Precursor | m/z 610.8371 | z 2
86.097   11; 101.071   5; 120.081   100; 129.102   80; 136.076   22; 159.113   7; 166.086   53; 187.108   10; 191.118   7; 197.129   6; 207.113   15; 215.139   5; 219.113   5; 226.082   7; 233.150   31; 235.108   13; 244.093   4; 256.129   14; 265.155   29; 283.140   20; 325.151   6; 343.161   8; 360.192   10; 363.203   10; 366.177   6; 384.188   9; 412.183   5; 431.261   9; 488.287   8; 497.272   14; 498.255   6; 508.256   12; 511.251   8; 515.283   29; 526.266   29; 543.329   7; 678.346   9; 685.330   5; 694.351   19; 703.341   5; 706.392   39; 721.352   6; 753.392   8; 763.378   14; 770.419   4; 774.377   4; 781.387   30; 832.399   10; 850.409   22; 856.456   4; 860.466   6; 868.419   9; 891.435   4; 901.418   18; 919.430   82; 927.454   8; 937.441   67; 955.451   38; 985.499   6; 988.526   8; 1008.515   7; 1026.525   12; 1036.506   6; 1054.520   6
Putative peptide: FAKPVYPGQTL
Confidence: 99%
Modifications: none | Theoretical neutral mass: 1219.6601 Da | Precursor mass error: -0.4 ppm | Backbone bonds with an ion: 5 of 10 | From protein: Peroxisomal multifunctional enzyme type 2 (HSD17B4, P51659) | Protein positions: 563-573 | Order taken from the database: F1-A2, K3-V5, P7-G8, T10-L11
Interpreted peaks:
ion	m/z
y(2)	233.150
y(5)	515.283
y(6)	678.346
b(2)	219.113
b(5)	543.329
b(6)	706.392
b(8)	860.466
b(9)	988.526
y(2)-H2O	215.139
y(5)-H2O	497.272
y(5)-NH3	498.255
y(8)-H2O	856.456
a(2)	191.118
int PGQ	283.140
int PVY	360.192
int PGQT	384.188
int KPVY	488.287
imm. L/I	86.097
imm. Q	101.071
imm. F	120.081
imm. Y	136.076
Probably mixed in: FSKYPASSSVF (2+), giving y(1) 166.086, b(2) 235.108, y(2) 265.155, b(3) 363.203, b(4) 526.266, b(6) 694.351, b(7) 781.387, b(8) 868.419, b(9) 955.451, y(9) 985.499, b(10) 1054.520

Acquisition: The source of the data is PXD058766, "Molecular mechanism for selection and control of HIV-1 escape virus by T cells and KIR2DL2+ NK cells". Organisms in this study: Homo sapiens and Human immunodeficiency virus 1. Sample details: strain: CD4.221-C*12:02; material: B lymphoblastoid cells; treatment: HIV-1 NL4-3 PolV472A infection; genotype: virus Pol V472A mutant; time: 3 days post infection; extract: HLA class I peptides (W6/32 immunoprecipitation); fraction: even fraction pool. There was no protease digestion in this experiment. Which instrument? Q Exactive HF.